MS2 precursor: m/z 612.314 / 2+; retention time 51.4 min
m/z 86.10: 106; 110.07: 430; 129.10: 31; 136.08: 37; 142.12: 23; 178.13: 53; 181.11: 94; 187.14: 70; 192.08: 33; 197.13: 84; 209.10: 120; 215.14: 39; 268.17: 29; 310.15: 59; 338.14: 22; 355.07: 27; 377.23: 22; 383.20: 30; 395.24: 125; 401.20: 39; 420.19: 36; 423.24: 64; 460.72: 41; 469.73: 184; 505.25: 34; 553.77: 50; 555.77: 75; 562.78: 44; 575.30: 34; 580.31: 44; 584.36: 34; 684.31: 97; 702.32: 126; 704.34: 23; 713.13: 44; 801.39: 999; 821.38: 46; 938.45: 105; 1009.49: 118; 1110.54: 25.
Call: ITAHPERWDV
Reliability: 0.99
Mods: none
Backbone bonds with an ion: 7 of 9
Source protein: General transcription factor 3C polypeptide 2 (GTF3C2, Q8WUA4)
Species: Homo sapiens
Precursor neutral mass: 1222.613 Da
Residues whose order the peaks leave open: R7-D9
Annotated peaks: {"86.10": "Imm-L/I", "110.07": "Imm-H", "181.11": "int AH-CO", "187.14": "a2", "197.13": "b2-H2O", "209.10": "int AH", "215.14": "b2", "268.17": "b3-H2O", "310.15": "int TAH", "383.20": "int PER", "395.24": "a4", "401.20": "y6^2", "423.24": "b4", "460.72": "y7-H2O^2", "469.73": "y7^2", "505.25": "y8^2", "553.77": "b9^2", "555.77": "y9^2", "575.30": "y4", "684.31": "int PERWD", "704.34": "y5", "801.39": "y6", "938.45": "y7", "1009.49": "y8", "1110.54": "y9"}

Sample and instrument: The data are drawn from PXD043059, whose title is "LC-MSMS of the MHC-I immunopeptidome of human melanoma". Source organism: Homo sapiens. Sample conditions: extract: MHC class I immunoprecipitated peptides. The peptides under study were measured in the absence of a protease digestion step. These spectra were measured on orbitrap.